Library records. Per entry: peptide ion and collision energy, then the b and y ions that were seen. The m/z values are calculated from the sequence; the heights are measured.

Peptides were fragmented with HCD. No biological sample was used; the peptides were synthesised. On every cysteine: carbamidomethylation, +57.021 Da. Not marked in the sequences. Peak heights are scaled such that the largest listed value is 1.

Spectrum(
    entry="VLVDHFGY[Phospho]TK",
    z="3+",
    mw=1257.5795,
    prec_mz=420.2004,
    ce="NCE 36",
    masses=[947.366, 832.339, 695.280, 548.212, 491.190, 474.187, 416.673, 248.160, 213.160, 147.113],
    heights=[0.140, 0.160, 1.000, 0.850, 0.170, 0.200, 0.440, 0.220, 0.160, 0.520],
    annotation=["y7", "y6", "y5", "y4", "y3", "y7++", "y6++", "y2", "b2", "y1"]
)

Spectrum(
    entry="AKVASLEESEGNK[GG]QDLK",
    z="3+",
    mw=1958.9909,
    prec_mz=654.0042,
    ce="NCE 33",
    masses=[1390.645, 1261.602, 1132.559, 1045.527, 916.485, 859.463, 831.402, 828.446, 752.368, 745.420, 699.404, 695.826, 570.361, 523.267, 503.282, 458.746, 375.224, 373.214, 370.245, 299.208, 260.197, 200.139, 147.113],
    heights=[0.220, 0.330, 0.520, 0.410, 1.000, 0.350, 0.300, 0.150, 0.110, 0.320, 0.270, 0.120, 0.150, 0.100, 0.370, 0.090, 0.360, 0.110, 0.160, 0.610, 0.450, 0.830, 0.770],
    annotation=["y11", "y10", "y9", "y8", "y7", "y6", "y14++", "b8", "y12++", "y5", "b7", "y11++", "b6", "y8++", "y4", "y7++", "y3", "y5++", "b4", "b3", "y2", "b2", "y1"]
)

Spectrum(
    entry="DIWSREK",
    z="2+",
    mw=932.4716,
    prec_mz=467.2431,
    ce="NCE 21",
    masses=[705.368, 519.289, 409.730, 353.188, 229.118],
    heights=[0.800, 0.400, 0.400, 1.000, 0.400],
    annotation=["y5", "y4", "y6++", "y5++", "b2"]
)

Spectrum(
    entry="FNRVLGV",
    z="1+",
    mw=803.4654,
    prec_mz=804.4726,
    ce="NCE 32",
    masses=[687.394, 657.404, 630.372, 543.361, 517.288, 418.220, 288.192, 262.119],
    heights=[0.209, 0.090, 0.209, 0.224, 0.299, 1.000, 0.060, 0.358],
    annotation=["b6", "y6", "b5", "y5", "b4", "b3", "y3", "b2"]
)

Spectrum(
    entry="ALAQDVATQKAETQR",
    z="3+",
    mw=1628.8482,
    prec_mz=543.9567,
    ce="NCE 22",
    masses=[779.913, 723.371, 687.852, 623.823, 604.305, 566.309, 533.268, 516.775, 481.257, 384.224, 256.166, 185.128],
    heights=[0.010, 1.000, 0.250, 0.200, 0.010, 0.050, 0.010, 0.060, 0.030, 0.020, 0.060, 0.260],
    annotation=["y14++", "y13++", "y12++", "y11++", "y5", "y10++", "y4", "y9++", "y8++", "b4", "b3", "b2"]
)

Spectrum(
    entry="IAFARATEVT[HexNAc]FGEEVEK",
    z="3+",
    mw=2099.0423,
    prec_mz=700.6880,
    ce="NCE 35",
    masses=[959.531, 958.468, 860.462, 837.399, 731.420, 690.330, 630.372, 559.335, 504.266, 480.269, 430.735, 375.224, 332.197, 276.155, 185.128, 147.113],
    heights=[0.960, 0.110, 0.940, 0.400, 0.200, 0.650, 0.080, 0.190, 0.500, 0.020, 0.040, 0.790, 0.070, 1.000, 0.450, 0.820],
    annotation=["b9", "y15++", "b8", "y7", "b7", "y6", "b6", "b5", "y4", "b9++", "b8++", "y3", "b3", "y2", "b2", "y1"]
)

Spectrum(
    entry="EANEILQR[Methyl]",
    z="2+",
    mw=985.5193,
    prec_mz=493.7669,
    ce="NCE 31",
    masses=[857.484, 786.447, 672.404, 543.361, 444.173, 430.277, 317.193, 315.130, 201.087, 189.135],
    heights=[0.020, 0.290, 0.230, 0.560, 0.050, 1.000, 0.300, 0.070, 0.070, 0.200],
    annotation=["y7", "y6", "y5", "y4", "b4", "y3", "y2", "b3", "b2", "y1"]
)

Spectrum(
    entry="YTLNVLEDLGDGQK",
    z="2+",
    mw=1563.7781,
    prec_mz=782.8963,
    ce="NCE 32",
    masses=[1401.722, 1300.674, 1187.590, 1073.547, 1061.551, 974.479, 948.467, 861.395, 732.352, 704.398, 650.841, 617.325, 591.314, 504.241, 492.245, 447.220, 378.202, 332.193, 275.171, 265.118, 147.113],
    heights=[0.030, 0.170, 0.330, 0.260, 0.020, 1.000, 0.010, 0.550, 0.330, 0.020, 0.010, 0.320, 0.150, 0.370, 0.170, 0.280, 0.030, 0.390, 0.040, 0.320, 0.120],
    annotation=["y13", "y12", "y11", "y10", "b9", "y9", "b8", "y8", "y7", "b6", "y12++", "y6", "b5", "y5", "b4", "y4", "b3", "y3", "y2", "b2", "y1"]
)